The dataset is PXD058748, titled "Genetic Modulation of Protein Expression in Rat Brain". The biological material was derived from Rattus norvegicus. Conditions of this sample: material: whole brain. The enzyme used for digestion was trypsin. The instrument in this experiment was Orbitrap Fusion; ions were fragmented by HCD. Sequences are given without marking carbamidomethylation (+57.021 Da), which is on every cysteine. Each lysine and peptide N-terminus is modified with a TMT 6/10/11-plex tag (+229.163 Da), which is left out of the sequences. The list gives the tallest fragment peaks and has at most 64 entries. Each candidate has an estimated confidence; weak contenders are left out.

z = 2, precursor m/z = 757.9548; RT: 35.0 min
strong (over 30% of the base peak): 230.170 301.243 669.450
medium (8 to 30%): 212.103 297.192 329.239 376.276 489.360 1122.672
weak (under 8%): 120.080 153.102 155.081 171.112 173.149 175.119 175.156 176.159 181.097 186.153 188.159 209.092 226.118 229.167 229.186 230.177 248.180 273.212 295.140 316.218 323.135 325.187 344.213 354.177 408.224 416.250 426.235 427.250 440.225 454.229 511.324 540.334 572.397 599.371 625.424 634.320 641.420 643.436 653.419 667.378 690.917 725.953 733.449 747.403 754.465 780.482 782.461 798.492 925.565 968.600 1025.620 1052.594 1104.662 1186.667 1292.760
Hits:
* VPGGIEPM[Oxidation]LK (99%)
Modified residues: oxidation on M8
Precursor error: +0.4 ppm
Intensity explained: 74%
Backbone bonds with an ion: 6 of 9
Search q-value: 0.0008
Peak annotations: {"376.276": "y1", "489.360": "y2", "733.449": "y4", "1186.667": "y9", "329.239": "b1", "540.334": "b4", "653.419": "b5", "782.461": "b6", "572.397": "y3-CH4SO", "669.450": "y4-CH4SO", "798.492": "y5-CH4SO", "968.600": "y7-CH4SO", "1025.620": "y8-CH4SO", "1122.672": "y9-CH4SO", "301.243": "a1", "625.424": "a5", "754.465": "a6", "725.953": "p-CH4SO 2+", "212.103": "int PGG", "325.187": "int PGGI", "454.229": "int PGGIE", "230.170": "whole tag"}